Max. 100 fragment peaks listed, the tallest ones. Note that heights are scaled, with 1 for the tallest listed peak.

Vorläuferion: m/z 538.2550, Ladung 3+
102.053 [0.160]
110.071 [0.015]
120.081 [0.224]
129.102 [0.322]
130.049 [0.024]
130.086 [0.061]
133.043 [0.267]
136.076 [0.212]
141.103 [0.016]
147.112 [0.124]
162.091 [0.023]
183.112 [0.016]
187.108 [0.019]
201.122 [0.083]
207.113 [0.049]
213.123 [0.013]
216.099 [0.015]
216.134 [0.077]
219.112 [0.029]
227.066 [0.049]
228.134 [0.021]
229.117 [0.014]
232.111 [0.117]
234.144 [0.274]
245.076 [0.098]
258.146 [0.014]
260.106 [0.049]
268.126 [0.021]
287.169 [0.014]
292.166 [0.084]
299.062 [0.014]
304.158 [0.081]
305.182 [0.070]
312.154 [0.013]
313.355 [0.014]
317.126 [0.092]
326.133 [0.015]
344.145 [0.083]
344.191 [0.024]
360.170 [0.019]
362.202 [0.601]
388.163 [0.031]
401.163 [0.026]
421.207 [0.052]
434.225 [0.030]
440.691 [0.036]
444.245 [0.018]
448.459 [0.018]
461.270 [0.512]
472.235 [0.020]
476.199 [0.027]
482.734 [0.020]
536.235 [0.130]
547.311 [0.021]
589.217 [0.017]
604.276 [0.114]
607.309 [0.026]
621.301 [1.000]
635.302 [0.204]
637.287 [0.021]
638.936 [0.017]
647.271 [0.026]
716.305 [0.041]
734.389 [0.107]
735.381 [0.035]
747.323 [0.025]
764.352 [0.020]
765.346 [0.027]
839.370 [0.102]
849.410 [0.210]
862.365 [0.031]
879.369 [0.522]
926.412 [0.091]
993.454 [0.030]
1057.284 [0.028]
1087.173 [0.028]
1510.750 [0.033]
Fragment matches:
mz,ion
147.112,y1 +K
234.144,y2 +S
305.182,y3 +A
362.202,y4 +G
461.270,y5 +V
621.301,y6 +C[Carbamidomethyl]
734.389,y7 +I
849.410,y8 +D
292.166,b2 +YK
421.207,b3 +E
536.235,b4 +D
635.302,b5 +V
764.352,b6 +E
879.369,b7 +D
129.102,y1-H2O
130.086,y1-NH3
216.134,y2-H2O
287.169,y3-H2O
344.191,y4-H2O
444.245,y5-NH3
604.276,y6-NH3
260.106,b4-NH3++
747.323,b6-NH3
607.309,a5
201.122,VE-CO internal
216.099,GAS internal
227.066,ED-H2O internal
228.134,VGA internal
229.117,VE internal
245.076,ED internal
258.146,KE internal
317.126,C[Carbamidomethyl]VG internal
326.133,EDV-H2O internal
344.145,EDV internal
388.163,C[Carbamidomethyl]VGA internal
133.043,imm. C(cam)
136.076,imm. Y
Leading candidate: YKEDVEDIC[Carbamidomethyl]VGASK
Match confidence: 0.99
Modified residues: carbamidomethylation on C9 | Protein: Male fertility factor kl3 (kl-3, A8Y5B7) | Residues: 1499-1512 | Stretches of unproven order: Y1-K2

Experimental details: The biological material was derived from Drosophila melanogaster. Sample conditions: strain: w1118; material: sperm from seminal vesicles; time: 7 days old; medium: cornmeal medium. Peptides were generated by digestion with trypsin. The mass spectrometer was Q Exactive.